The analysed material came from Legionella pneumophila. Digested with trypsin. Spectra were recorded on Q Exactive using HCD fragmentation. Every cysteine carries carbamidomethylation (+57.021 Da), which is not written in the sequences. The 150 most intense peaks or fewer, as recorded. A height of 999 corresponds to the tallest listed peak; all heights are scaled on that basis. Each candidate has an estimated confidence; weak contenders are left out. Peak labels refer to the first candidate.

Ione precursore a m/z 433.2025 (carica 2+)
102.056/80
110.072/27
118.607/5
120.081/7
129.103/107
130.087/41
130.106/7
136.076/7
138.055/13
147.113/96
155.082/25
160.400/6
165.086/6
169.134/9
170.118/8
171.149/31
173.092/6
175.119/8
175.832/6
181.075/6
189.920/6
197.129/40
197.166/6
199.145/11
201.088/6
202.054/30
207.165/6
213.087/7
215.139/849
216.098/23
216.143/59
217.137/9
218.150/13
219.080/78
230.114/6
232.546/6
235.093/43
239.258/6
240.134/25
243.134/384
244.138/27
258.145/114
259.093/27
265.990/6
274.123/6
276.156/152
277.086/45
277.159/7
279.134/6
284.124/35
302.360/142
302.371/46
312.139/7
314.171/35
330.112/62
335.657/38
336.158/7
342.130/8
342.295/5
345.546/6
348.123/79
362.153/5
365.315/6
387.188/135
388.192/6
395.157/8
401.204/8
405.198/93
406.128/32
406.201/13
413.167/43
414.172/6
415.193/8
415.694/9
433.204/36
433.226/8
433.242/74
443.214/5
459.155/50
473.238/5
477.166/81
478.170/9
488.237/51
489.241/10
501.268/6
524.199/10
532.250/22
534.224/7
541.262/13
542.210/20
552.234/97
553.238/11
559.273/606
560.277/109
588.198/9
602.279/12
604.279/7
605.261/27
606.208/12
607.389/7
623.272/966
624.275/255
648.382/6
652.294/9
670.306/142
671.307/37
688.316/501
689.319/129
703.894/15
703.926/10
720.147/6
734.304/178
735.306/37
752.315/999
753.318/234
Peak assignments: y1 +K at 147.113, y2 +E at 276.156, y3 +E at 405.198, y4 +M[Oxidation] at 552.234, y5 +A at 623.272, y5^2+ at 312.139, y6 +E at 752.315, b2 +IE at 243.134, b3 +A at 314.171, y1-H2O at 129.103, y1-NH3 at 130.087, y2-H2O at 258.145, y3-H2O at 387.188, y4-CH4SO at 488.237, y4-H2O at 534.224, y5-CH4SO at 559.273, y5-H2O at 605.261, y6-CH4SO at 688.316, y6-H2O at 734.304, a2 at 215.139, parent-CH4SO^2+ at 401.204, parent^2+ at 433.204, internal EA-CO at 173.092, internal EA at 201.088, internal AM[Oxidation] at 219.080, internal EE at 259.093, internal M[Oxidation]E at 277.086, internal EAM[Oxidation]-H2O at 330.112, internal EAM[Oxidation] at 348.123, internal M[Oxidation]EE at 406.128, internal EAM[Oxidation]E at 477.166, imm. E at 102.056, y1-H2O 13C at 130.106, a2 13C at 216.143, b2 13C at 244.138, y2 13C at 277.159, y3-H2O 13C at 388.192, y3 13C at 406.201, internal EAM[Oxidation]E 13C at 478.170, y4-CH4SO 13C at 489.241, y4 13C at 553.238, y5-CH4SO 13C at 560.277, y5 13C at 624.275, y6-CH4SO 13C at 689.319, y6-H2O 13C at 735.306, y6 13C at 753.318
Proposed peptide: IEAM[Oxidation]EEK
Assignment confidence: secure, 99%
Chemical formula: C35H60N8O15S; Calculated mass: 864.3899 Da; Precursor error: +0.6 ppm; Explained intensity: 84%; Source protein: Large ribosomal subunit protein bL12 (rplL, Q5ZYQ1); Observed mass: 864.390 Da; Order not shown by the fragments: none